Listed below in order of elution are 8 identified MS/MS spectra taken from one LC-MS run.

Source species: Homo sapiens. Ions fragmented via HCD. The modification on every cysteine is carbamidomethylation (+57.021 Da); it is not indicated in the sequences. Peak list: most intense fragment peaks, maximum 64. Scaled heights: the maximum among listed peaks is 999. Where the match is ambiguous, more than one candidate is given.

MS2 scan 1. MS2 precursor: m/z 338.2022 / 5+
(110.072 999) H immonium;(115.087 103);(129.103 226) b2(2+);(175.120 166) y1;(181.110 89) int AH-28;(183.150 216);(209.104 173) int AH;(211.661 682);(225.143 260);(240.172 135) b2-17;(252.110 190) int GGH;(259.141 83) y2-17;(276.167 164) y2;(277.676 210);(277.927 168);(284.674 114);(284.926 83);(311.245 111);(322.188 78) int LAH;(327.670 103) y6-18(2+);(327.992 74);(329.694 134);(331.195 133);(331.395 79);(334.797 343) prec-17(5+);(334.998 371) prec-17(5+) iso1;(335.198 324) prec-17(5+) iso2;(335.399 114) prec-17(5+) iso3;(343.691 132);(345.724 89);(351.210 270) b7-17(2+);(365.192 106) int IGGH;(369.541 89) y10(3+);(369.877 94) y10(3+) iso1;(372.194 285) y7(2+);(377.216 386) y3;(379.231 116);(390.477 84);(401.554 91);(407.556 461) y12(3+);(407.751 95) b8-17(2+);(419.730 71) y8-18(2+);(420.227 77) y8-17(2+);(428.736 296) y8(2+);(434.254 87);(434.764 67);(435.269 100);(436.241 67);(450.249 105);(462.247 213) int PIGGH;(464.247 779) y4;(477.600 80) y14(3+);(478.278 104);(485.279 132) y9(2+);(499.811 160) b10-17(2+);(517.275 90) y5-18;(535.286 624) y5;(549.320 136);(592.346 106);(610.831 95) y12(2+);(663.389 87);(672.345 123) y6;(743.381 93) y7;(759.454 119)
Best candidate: KKPIGGHILAHASTTR (99%)
Chemical formula: C74H127N25O20; Theoretical neutral mass: 1685.9689 Da; Order not fixed by the main ion series: P3-I4

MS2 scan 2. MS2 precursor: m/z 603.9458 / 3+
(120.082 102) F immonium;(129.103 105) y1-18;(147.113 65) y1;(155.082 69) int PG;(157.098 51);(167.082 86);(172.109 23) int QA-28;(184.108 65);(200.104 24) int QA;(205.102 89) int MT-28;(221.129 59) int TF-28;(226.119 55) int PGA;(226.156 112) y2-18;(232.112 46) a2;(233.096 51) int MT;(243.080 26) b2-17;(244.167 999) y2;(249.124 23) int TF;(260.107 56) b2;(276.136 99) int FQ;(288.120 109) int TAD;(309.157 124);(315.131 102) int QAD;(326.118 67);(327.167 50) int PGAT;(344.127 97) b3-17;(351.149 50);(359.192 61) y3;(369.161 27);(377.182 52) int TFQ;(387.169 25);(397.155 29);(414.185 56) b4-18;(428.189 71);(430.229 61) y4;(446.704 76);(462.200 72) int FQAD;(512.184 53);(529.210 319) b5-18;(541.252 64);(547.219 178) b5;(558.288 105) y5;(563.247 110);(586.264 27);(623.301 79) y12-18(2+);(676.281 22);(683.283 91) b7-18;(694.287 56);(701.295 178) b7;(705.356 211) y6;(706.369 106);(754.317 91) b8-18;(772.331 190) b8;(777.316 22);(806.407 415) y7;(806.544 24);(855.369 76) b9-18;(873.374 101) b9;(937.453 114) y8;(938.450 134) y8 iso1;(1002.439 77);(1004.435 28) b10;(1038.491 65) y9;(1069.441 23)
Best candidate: QMTADPGATMTFQADPK (99%)
Chemical formula: C76H120N20O27S2; Theoretical neutral mass: 1808.8073 Da; Order not fixed by the main ion series: Q1-M2, T3-D5, P6-G7

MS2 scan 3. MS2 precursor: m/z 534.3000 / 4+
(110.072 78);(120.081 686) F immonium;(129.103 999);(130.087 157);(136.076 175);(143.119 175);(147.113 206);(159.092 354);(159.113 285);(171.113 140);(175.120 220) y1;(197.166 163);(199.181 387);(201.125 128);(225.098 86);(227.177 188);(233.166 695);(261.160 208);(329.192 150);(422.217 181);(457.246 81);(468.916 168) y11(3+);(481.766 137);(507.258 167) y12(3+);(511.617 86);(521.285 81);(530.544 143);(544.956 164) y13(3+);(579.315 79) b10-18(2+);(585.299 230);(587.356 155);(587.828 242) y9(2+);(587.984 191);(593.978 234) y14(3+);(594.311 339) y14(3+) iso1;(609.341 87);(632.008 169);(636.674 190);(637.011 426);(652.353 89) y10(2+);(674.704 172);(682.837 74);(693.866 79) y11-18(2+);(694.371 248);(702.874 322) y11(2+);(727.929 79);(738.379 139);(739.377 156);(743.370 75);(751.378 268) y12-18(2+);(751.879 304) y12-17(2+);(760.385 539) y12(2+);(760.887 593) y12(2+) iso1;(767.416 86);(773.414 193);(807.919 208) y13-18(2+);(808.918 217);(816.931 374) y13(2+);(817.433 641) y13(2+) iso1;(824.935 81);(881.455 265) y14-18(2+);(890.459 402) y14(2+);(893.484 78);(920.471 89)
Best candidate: KIIFIDTENTFRPDRLR (90%)
Chemical formula: C96H156N28O27; Theoretical neutral mass: 2133.1695 Da; Order not fixed by the main ion series: K1-I3, N9-L16

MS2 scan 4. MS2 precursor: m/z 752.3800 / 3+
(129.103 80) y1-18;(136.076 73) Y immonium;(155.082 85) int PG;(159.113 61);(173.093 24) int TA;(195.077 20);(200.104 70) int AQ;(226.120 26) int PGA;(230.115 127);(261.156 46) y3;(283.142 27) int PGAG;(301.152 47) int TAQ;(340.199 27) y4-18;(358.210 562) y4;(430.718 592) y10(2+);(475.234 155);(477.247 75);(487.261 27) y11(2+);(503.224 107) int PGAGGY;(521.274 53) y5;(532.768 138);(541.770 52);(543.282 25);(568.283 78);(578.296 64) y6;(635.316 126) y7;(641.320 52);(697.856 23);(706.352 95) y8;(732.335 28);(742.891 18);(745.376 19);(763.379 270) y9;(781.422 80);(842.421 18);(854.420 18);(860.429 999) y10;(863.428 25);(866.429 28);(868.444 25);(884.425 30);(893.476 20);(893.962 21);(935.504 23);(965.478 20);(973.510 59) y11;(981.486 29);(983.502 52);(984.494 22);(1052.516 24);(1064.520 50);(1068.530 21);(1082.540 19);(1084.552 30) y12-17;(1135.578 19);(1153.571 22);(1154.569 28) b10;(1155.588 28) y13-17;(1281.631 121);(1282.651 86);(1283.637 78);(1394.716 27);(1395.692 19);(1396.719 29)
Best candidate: [Carbamyl]-QLSHTLCVTAQLPGAGGYPGGK (90%)
Chemical formula: C97H155N29O31S; Theoretical neutral mass: 2254.1165 Da; Order not fixed by the main ion series: Q1-A10, G20-K22

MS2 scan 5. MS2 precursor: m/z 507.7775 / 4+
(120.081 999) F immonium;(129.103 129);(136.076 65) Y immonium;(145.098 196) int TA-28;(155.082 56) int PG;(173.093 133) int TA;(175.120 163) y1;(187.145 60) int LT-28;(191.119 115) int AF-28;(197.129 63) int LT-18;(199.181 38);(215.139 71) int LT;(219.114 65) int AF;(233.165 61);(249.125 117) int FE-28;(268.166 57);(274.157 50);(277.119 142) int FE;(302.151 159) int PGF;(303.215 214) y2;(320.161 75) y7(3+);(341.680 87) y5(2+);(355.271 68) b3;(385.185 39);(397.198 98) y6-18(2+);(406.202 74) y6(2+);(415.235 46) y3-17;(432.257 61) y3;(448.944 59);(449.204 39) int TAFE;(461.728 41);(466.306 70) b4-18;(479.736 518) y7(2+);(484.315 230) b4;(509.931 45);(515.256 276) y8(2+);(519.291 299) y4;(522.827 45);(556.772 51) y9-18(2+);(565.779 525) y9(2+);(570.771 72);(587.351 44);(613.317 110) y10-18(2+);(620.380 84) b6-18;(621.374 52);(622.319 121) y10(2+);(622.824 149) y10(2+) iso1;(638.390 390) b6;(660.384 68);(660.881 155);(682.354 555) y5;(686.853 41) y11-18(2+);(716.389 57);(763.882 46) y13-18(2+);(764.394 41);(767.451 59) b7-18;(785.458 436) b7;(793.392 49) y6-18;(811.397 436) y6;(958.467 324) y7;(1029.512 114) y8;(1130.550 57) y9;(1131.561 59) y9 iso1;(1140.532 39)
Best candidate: KLIEPGFLTAFEYSEKR (99%)
Chemical formula: C95H146N22O27; Theoretical neutral mass: 2027.0728 Da; Order not fixed by the main ion series: K1-I3, P5-G6

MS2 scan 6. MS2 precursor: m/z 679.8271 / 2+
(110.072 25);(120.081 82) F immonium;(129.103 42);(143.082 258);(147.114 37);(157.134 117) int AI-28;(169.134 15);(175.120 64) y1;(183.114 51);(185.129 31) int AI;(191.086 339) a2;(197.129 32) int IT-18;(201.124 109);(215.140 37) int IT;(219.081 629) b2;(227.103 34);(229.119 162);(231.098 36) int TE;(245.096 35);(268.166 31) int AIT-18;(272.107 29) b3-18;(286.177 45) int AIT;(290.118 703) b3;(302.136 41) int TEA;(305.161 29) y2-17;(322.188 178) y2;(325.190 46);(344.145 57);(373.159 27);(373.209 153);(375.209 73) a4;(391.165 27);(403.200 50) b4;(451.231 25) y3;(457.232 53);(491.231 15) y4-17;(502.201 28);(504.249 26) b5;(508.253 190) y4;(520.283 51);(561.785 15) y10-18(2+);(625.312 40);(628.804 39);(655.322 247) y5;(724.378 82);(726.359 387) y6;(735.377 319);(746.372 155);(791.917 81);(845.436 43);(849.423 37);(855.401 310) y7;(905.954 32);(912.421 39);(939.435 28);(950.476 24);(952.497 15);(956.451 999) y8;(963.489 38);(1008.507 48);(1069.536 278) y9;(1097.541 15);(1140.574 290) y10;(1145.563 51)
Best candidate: SMAITEAFGEFR (99%)
Chemical formula: C60H91N15O19S; Theoretical neutral mass: 1357.6336 Da; Order not fixed by the main ion series: S1-M2

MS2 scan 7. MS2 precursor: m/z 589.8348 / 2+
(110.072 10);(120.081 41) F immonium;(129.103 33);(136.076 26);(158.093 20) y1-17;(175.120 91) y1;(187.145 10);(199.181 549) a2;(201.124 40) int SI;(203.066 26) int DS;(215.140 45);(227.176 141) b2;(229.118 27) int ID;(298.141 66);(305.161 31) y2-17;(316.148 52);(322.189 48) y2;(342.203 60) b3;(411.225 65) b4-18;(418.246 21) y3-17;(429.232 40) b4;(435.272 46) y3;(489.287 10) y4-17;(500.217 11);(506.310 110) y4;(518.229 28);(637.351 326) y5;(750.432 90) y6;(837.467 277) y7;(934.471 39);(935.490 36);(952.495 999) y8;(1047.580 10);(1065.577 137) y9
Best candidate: IIDSIMALFR (99%)
Chemical formula: C54H91N13O14S; Theoretical neutral mass: 1177.6529 Da; Order not fixed by the main ion series: none

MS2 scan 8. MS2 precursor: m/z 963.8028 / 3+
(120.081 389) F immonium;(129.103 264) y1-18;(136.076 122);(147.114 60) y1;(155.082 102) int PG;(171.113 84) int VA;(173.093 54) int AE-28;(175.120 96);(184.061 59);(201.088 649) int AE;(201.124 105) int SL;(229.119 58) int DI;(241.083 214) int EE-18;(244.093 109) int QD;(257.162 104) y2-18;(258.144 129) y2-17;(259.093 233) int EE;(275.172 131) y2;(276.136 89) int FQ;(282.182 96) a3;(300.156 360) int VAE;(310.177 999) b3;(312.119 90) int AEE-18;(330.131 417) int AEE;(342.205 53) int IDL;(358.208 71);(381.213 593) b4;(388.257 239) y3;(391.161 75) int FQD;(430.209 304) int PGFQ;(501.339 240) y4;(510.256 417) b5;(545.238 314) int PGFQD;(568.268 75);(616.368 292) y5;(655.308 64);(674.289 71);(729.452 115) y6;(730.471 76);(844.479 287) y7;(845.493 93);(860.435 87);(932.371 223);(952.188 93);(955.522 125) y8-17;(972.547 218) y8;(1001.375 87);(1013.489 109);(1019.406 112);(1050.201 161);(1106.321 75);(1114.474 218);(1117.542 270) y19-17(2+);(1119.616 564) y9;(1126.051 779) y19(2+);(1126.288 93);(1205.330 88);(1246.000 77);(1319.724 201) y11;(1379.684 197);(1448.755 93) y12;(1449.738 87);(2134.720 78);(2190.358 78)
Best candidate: [Gln->pyro-Glu]-QVVAEEPGFQDEEESLFQDIDLLQK (90%)
Chemical formula: C128H193N29O47; Theoretical neutral mass: 2888.3604 Da; Order not fixed by the main ion series: Q1-V3, P7-E13, S15-L16